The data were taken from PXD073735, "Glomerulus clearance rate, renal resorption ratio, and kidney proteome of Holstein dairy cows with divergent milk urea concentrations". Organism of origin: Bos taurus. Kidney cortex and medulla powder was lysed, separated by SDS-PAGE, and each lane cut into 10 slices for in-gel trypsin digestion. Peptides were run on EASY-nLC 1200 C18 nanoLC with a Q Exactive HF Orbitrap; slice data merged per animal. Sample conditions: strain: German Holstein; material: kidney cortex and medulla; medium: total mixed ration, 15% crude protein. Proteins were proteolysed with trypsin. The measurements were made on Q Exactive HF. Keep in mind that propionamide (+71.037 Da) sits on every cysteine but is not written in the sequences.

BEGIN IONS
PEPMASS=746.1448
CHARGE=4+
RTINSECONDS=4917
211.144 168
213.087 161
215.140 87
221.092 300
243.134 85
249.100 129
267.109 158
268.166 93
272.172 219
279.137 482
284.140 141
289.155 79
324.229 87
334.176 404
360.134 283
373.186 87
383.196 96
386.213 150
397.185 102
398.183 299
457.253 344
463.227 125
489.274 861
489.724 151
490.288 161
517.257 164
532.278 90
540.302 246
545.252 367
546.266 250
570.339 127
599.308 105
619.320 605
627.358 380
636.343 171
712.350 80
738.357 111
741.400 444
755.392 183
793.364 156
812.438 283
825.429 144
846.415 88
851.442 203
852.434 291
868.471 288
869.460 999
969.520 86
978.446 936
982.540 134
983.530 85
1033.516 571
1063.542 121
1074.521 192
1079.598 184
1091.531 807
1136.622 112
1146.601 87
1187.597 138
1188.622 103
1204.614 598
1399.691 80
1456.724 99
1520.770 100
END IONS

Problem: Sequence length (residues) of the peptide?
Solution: 28 residues in total.

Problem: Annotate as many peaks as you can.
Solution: b2 (221.092), LGP internal (268.166), y2 (272.172), b3 (334.176), y3 (386.213), y4 (457.253), y11^2 (540.302), y5 (570.339), y6 (627.358), y7 (741.400), y8 (812.438), y9-NH3 (852.434), y9 (869.460), y10 (982.540), y11 (1079.598), y12 (1136.622), b13 (1520.770)

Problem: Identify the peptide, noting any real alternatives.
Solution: GYILEVYGVHFELPDLGPIGANGLANPR
Probability correct: 99%
Alternatives: n/a

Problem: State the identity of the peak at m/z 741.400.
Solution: m/z 741.400 corresponds to y7, i.e. the last 7 residues (NGLANPR), charge 1+.

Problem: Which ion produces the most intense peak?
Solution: The peak at m/z 869.460 comes from y9, that is, the last 9 residues (GANGLANPR), charge 1+.

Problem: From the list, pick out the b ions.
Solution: b2, b3 and b13.

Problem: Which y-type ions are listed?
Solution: y2, y3, y4, y5, y6, y7, y8, y9, y10, y11 and y12.